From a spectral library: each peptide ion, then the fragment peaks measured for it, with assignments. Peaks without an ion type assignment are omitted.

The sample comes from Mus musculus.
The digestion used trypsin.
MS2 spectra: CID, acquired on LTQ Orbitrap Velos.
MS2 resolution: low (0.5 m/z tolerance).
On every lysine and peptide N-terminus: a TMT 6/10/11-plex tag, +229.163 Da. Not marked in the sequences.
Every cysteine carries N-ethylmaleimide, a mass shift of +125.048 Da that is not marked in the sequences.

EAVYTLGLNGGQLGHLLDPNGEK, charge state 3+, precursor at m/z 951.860
```
  376.30[3] y1
  692.40[3] b4
  756.40[4] y5-17
  773.43[81] y5
  774.44[16] y5+i
  870.55[27] b15(2+)
  888.48[15] y6
  906.52[6] b6
  927.13[25] b16(2+)
  963.54[4] b7
  983.66[19] b17(2+)
  1001.55[19] y7
  1002.48[4] y7+i
  1032.23[11] b18-18(2+)
  1041.13[100] b18(2+)
  1076.62[4] b8
  1081.74[3] y19(2+)
  1114.60[10] y8
  1115.57[5] y8+i
  1190.66[6] b9
  1251.67[4] y9
  1304.60[3] b11
  1308.65[6] y10
  1309.54[3] y10+i
  1432.71[6] b12
  1545.72[5] b13
  1602.79[6] b14
```
Reliability: firm, 99%